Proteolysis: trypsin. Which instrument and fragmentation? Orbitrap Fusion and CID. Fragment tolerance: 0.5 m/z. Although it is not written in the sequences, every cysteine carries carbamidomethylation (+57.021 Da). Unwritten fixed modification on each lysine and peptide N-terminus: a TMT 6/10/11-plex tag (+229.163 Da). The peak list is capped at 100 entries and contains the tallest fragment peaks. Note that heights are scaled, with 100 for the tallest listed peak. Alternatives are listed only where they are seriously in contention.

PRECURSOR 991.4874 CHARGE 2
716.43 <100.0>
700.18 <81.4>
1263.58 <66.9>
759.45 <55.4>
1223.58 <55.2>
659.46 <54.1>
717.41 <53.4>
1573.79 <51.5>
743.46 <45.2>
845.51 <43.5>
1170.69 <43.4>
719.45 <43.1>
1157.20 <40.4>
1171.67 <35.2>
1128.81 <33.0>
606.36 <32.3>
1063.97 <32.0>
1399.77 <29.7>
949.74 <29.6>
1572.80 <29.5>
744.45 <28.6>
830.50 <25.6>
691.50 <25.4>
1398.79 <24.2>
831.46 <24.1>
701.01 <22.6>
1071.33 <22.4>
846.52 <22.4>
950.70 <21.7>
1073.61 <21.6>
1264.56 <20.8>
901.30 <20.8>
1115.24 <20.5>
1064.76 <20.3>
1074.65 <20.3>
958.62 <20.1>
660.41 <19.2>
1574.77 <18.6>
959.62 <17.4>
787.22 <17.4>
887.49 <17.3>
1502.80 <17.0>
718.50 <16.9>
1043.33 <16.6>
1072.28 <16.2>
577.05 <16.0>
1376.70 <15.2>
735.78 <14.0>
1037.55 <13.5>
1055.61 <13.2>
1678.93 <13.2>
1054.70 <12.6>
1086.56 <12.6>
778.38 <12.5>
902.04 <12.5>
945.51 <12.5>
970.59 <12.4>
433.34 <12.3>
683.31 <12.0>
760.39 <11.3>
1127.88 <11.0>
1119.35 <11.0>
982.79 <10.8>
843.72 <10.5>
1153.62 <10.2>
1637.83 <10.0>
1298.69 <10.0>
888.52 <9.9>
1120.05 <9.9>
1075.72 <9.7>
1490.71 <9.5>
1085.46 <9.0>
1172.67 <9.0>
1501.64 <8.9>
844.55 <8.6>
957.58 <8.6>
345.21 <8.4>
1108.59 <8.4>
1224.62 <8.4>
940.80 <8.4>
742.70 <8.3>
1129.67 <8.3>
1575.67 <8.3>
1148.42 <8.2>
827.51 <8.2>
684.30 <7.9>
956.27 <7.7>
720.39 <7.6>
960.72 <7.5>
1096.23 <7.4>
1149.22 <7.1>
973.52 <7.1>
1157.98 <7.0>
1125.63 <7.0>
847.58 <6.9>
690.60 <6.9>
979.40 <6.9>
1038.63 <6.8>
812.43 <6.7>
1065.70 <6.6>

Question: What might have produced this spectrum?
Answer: DFNLPEYDLNVEER (prob. 99%)

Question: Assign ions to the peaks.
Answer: 345.21 b1 | 433.34 y3 | 606.36 b3 | 691.50 a4 | 719.45 b4 | 720.39 b4 iso1 | 759.45 y6 | 760.39 y6 iso1 | 945.51 b6 | 982.79 precursor-H2O++ | 1037.55 y8 | 1038.63 y8 iso1 | 1108.59 b7 | 1223.58 b8 | 1224.62 b8 iso1 | 1263.58 y10 | 1264.56 y10 iso1 | 1376.70 y11 | 1490.71 y12 | 1637.83 y13 | 1678.93 b12